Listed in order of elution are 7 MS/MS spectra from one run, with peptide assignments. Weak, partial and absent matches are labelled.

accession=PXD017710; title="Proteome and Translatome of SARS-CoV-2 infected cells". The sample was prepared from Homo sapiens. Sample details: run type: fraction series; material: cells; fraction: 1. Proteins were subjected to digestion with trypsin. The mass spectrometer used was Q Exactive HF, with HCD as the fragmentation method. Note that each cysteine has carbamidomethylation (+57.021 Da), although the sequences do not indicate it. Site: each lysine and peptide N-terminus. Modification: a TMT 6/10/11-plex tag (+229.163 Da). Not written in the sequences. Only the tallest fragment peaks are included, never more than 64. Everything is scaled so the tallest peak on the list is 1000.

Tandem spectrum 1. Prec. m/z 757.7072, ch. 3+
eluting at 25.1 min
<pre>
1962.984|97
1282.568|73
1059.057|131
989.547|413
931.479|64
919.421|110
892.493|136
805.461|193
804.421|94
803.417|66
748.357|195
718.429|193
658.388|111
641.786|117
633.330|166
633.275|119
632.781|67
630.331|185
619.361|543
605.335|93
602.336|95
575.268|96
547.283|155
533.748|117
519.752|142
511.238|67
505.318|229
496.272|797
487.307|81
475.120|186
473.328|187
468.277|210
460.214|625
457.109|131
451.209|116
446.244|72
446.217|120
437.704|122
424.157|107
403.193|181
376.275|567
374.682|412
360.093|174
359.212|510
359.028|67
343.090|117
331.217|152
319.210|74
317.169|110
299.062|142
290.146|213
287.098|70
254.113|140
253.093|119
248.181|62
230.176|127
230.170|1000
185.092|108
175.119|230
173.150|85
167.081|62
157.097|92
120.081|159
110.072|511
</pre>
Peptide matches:
* EHHN[Deamidated]GNFTDPSSVNEK (near certain, 99%)
Identified fragments:
imm. H	110.07
imm. F	120.08
int(PS-CO)	157.10
int(PS-H2O)	167.08
int(PS)	185.09
whole tag	230.17
int(HN[Deamidated])	253.09
int(N[Deamidated]GN)	287.10
b3++	317.17
a1+	331.22
b1+	359.21
b4++	374.68
y1+	376.28
b5++	403.19
int(HN[Deamidated]GN)	424.16
b6-H2O++	451.21
b6++	460.21
a2+	468.28
y2-H2O+	487.31
b2+	496.27
y2+	505.32
b7++	533.75
b8-H2O++	575.27
y3-NH3+	602.34
a3+	605.34
y3+	619.36
b9-H2O++	632.78
b9-NH3++	633.28
b3+	633.33
b9++	641.79
y4+	718.43
b4+	748.36
y5+	805.46
y6+	892.49
b6+	919.42
y7+	989.55
b9+	1282.57

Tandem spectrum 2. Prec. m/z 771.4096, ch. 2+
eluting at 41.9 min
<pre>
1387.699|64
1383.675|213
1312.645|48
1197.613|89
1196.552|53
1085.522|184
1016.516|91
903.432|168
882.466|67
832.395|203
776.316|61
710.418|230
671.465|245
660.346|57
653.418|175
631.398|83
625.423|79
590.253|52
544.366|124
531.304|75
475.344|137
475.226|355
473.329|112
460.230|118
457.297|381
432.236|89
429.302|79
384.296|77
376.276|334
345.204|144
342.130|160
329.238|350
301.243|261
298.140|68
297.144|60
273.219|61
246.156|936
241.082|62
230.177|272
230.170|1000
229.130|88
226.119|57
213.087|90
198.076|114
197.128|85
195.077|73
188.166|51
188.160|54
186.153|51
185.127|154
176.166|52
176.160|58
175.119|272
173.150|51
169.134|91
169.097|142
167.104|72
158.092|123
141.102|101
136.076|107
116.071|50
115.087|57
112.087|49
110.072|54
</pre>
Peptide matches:
* VQPVIGEN[Deamidated]GGDAR (near certain, 99%)
Identified fragments:
imm. R-NH3	112.09
y1-NH3+	158.09
y1+	175.12
y2-NH3+	229.13
whole tag	230.17
y2+	246.16
a1+	301.24
b1+	329.24
a2+	429.30
b2+	457.30
y5+	475.23
y6+	590.25
a4+	625.42
b4+	653.42
y8+	776.32
y11+	1085.52
y12-NH3+	1196.55

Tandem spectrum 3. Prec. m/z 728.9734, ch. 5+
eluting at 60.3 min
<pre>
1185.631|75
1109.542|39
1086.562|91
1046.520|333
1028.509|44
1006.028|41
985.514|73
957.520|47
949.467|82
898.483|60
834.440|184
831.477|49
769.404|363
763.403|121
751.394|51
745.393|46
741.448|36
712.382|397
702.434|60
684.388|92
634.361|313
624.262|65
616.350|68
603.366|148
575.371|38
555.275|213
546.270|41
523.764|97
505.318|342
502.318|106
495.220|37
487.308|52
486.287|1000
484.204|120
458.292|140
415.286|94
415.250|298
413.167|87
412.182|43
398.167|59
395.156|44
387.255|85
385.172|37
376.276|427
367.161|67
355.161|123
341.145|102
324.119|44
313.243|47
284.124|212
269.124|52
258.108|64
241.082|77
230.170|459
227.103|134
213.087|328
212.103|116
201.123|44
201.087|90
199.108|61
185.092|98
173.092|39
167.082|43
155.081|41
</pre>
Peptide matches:
* GGAAPEGPNEAEVTSGKPEQEVPDAEEEK selected as M+2 (very likely, 90%)
Identified fragments:
int(GP)	155.08
int(EA-CO)	173.09
int(PD-CO)	185.09
int(PE-CO)	199.11
int(EA)	201.09
int(VT)	201.12
int(PN)	212.10
int(PD)	213.09
int(PE)	227.10
whole tag	230.17
int(EQ)	258.11
int(GPN)	269.12
int(PEG)	284.12
int(PNE)	341.15
int(PEQ)	355.16
y1+	376.28
a3+	387.26
int(EGPN)	398.17
int(PNEA)	412.18
int(PDAE)	413.17
b3+	415.25
int(GK)	415.29
a4+	458.29
int(PEQE)	484.20
b4+	486.29
y2-H2O+	487.31
int(PEGPN)	495.22
int(SGK)	502.32
y2+	505.32
y7++	523.76
int(TSGK)	603.37
y3-H2O+	616.35
int(PEGPNE)	624.26
y3+	634.36
a6+	684.39
b6+	712.38
y4-H2O+	745.39
b7-H2O+	751.39
y4+	763.40
b7+	769.40
y5+	834.44
y6+	949.47
b17++	1006.03
y7-H2O+	1028.51
y7+	1046.52
b10+	1109.54

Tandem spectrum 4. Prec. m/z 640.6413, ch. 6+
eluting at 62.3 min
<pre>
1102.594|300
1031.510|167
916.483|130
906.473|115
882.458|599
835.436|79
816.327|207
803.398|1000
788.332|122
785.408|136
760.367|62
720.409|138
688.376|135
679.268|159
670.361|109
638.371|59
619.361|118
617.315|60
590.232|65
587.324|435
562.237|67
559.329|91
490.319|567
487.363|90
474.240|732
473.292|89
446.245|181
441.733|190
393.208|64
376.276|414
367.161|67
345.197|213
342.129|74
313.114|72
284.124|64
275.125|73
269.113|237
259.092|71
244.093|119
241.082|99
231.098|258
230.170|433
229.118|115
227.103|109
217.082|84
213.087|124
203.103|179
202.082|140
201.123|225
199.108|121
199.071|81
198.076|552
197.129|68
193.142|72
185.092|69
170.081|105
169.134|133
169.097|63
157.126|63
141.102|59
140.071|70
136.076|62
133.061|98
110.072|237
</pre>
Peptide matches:
* DELTDLDQSNVTEETPEGEEHHPVADTENK selected as M+2 (very likely, 90%)
Identified fragments:
imm. H	110.07
int(PV-CO)	169.13
int(PV)	197.13
int(TD-H2O)	199.07
int(TP)	199.11
int(VT)	201.12
int(SN)	202.08
int(TE-CO)	203.10
int(TE-H2O)	213.09
int(TD)	217.08
int(PE)	227.10
int(DL)	229.12
whole tag	230.17
int(TE)	231.10
int(EE-H2O)	241.08
int(DQ)	244.09
int(EE)	259.09
int(HH)	275.13
int(PEG)	284.12
b1+	345.20
y1+	376.28
a2+	446.25
y2-NH3+	473.29
b2+	474.24
y2+	490.32
a3+	559.33
b3+	587.32
y3+	619.36
b4-H2O+	670.36
int(PEGEEH)	679.27
b4+	688.38
y4+	720.41
b5+	803.40
y5+	835.44
y6+	906.47
b6+	916.48
b7+	1031.51
y8+	1102.59

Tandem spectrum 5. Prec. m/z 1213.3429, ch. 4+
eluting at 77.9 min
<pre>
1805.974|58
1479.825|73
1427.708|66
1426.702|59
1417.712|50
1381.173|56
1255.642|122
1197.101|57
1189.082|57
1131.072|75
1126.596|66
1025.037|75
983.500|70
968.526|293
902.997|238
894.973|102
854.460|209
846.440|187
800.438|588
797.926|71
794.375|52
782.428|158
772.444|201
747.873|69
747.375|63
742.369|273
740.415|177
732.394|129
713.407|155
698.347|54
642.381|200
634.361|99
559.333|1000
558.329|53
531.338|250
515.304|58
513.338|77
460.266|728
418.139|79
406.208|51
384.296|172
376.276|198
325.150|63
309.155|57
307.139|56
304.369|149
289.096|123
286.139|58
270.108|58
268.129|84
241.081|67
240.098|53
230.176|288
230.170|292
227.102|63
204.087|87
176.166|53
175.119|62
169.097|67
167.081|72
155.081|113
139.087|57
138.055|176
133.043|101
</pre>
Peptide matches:
* TEVPGSPAGTEGNCQEATGP[Oxidation]STVDTQNEPLDMKEPDEEK selected as M+2 (likely, 75%)
* TEVPGSPAGTEGNCQEATGPSTVDTQNEPLDM[Oxidation]KEPDEEK selected as M+2 (long shot, 10%)
* none of these (long shot, 15%)
The site of the modification is ambiguous.
Identified fragments (first sequence):
imm. C(cam)	133.04
int(PG)	155.08
int(PA)	169.10
int(EP)	227.10
whole tag	230.17
int(CQ)	289.10
y1+	376.28
int(CQE)	418.14
b2+	460.27
a3+	531.34
b3+	559.33
y3+	634.36
b5+	713.41
y8++	732.39
a6+	772.44
b6-H2O+	782.43
b6+	800.44
y5+	846.44
y11++	894.97
b8+	968.53
b10+	1126.60
y15++	1131.07
b11+	1255.64
b13+	1426.70
b13+ M+1	1427.71

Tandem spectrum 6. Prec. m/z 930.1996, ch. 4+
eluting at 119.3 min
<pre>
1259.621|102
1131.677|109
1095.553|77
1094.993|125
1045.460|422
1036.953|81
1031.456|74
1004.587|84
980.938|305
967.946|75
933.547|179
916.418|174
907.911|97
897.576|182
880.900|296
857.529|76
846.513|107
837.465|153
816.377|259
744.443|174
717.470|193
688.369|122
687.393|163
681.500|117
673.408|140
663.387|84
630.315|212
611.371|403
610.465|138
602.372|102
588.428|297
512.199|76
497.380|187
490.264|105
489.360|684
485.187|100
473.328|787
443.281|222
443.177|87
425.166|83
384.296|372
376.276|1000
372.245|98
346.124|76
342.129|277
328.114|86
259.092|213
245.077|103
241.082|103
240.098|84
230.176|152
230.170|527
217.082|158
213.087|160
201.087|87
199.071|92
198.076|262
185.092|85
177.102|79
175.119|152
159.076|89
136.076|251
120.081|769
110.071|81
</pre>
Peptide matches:
* ELTDRNWDQEDEAEEVGTFSMASEEVLK selected as M+2 (near certain, 99%)
Identified fragments:
imm. F	120.08
int(GT)	159.08
int(TD-H2O)	199.07
int(EA)	201.09
int(TD)	217.08
whole tag	230.17
int(EE-H2O)	241.08
int(ED)	245.08
int(EE)	259.09
int(SEE-H2O)	328.11
int(SEE)	346.12
y1+	376.28
y2+	489.36
y3+	588.43
b8++	630.32
b4+	688.37
y4+	717.47
b11++	816.38
y5+	846.51
b12++	880.90
b13-NH3++	907.91
b13++	916.42
y6+	933.55
b14++	980.94
y7+	1004.59
b15-NH3++	1036.95
b15++	1045.46
b16++	1094.99
b8+	1259.62

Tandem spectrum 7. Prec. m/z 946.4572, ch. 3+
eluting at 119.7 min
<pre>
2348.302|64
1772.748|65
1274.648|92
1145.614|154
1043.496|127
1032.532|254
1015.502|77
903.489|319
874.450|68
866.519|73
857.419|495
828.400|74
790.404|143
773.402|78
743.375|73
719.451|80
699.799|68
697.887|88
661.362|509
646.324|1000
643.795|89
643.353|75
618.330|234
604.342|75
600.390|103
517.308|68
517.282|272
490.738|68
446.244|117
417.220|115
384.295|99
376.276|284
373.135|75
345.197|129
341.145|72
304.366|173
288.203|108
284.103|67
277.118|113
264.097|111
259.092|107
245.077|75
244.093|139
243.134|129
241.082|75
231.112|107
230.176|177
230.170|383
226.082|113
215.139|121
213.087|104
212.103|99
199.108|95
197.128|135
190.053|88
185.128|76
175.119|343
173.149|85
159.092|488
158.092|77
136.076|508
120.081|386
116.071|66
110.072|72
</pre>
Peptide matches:
* DTAEPNWNEEFEIELEGSQTLR selected as M+1 (near certain, 99%)
Identified fragments:
imm. F	120.08
y1-NH3+	158.09
imm. W	159.09
y1+	175.12
int(TL-H2O)	197.13
int(PN)	212.10
int(TL)	215.14
int(NE-H2O)	226.08
whole tag	230.17
int(EE-H2O)	241.08
int(EI)	243.13
int(NE)	244.09
int(EE)	259.09
int(EF)	277.12
y2+	288.20
int(EPN)	341.15
b1+	345.20
int(NEE)	373.14
b2+	446.24
b3+	517.28
y4+	517.31
y5+	604.34
a4+	618.33
y6-H2O+	643.35
b4+	646.32
y6+	661.36
b5+	743.38
y7+	790.40
b6+	857.42
y8+	903.49
y9-NH3+	1015.50
y9+	1032.53
b7+	1043.50
y10+	1145.61
y11+	1274.65